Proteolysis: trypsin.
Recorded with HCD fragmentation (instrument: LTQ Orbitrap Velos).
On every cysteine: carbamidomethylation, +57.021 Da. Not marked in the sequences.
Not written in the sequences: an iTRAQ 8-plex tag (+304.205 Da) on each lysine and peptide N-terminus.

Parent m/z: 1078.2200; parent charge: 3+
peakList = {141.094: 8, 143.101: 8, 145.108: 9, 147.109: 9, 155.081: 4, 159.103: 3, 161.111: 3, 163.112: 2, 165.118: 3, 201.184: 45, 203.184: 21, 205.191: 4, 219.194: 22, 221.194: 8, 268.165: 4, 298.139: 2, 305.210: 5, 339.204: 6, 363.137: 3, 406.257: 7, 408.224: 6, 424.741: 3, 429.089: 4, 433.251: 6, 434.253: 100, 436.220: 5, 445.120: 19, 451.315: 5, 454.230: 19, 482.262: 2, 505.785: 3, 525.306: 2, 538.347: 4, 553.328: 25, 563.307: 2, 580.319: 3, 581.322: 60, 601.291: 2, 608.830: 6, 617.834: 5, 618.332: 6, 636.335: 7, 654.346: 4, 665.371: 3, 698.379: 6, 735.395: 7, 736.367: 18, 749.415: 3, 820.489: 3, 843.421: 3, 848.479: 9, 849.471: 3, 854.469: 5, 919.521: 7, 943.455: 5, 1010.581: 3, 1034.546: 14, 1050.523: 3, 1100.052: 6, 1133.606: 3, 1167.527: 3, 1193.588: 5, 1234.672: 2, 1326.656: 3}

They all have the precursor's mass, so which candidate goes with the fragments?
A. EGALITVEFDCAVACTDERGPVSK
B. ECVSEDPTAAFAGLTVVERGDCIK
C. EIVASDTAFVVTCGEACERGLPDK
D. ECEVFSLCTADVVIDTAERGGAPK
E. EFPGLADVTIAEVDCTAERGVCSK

E - EFPGLADVTIAEVDCTAERGVCSK. b and y ion matches: 3 for A, 2 for B, 3 for C, 2 for D and 20 for E.

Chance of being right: 99%
Ion assignments: {"PG internal": 155.081, "PGL internal": 268.165, "tag ion": 305.210, "PGLA internal": 339.204, "a1": 406.257, "b1": 434.253, "y1": 451.315, "PGLAD internal": 454.230, "y6^2": 505.785, "y2": 538.347, "a2": 553.328, "b2-18": 563.307, "b2": 581.322, "y3": 698.379, "b4": 735.395, "y10^2": 736.367, "a5": 820.489, "y12^2": 843.421, "b5": 848.479, "b5+i": 849.471, "y5": 854.469, "b6": 919.521, "y14^2": 943.455, "y6": 1010.581, "b7": 1034.546, "y16^2": 1050.523, "y17^2": 1100.052, "b8": 1133.606, "b9": 1234.672, "y22^2": 1326.656}